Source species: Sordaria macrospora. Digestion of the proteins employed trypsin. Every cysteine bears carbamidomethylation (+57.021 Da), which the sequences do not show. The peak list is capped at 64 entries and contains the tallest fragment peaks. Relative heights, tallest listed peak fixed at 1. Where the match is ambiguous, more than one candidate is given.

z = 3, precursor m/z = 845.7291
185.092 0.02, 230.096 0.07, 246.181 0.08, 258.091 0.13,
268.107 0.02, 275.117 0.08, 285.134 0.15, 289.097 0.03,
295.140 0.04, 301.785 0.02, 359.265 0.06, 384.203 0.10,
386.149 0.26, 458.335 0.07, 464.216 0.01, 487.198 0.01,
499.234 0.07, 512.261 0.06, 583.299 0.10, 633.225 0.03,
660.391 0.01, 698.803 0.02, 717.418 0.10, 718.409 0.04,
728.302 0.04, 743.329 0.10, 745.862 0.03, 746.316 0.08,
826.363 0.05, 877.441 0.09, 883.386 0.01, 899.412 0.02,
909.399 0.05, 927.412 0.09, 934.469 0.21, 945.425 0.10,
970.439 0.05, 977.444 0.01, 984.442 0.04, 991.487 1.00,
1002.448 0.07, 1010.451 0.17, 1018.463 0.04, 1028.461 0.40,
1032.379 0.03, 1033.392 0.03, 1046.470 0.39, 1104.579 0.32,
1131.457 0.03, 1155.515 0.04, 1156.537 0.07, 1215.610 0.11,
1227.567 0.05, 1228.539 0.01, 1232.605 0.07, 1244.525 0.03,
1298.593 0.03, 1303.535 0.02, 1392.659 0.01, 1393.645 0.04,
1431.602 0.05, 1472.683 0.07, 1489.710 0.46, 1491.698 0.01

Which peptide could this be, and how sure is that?
FHVQACTTTPCQLGGCGSDVIVK
ID confidence: 99%

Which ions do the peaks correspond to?
  246.181 y2
  359.265 y3
  458.335 y4
  660.391 y6
  717.418 y7
  877.441 y8
  934.469 y9
  991.487 y10
  1104.579 y11
  1392.659 y13
  1489.710 y14
  285.134 b2
  384.203 b3
  512.261 b4
  583.299 b5
  743.329 b6
  945.425 b8
  1046.470 b9
  1431.602 b12
  1215.610 y12-NH3
  1472.683 y14-NH3
  826.363 b7-H2O
  927.412 b8-H2O
  1028.461 b9-H2O
  230.096 PC-CO internal
  258.091 PC internal
  289.097 CQ internal
  386.149 PCQ internal
  487.198 TPCQ internal
  499.234 PCQL internal

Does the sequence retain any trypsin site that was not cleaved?
None present.

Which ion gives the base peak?
That peak, m/z 991.487, is y10: the last 10 residues (GGCGSDVIVK), charge 1+.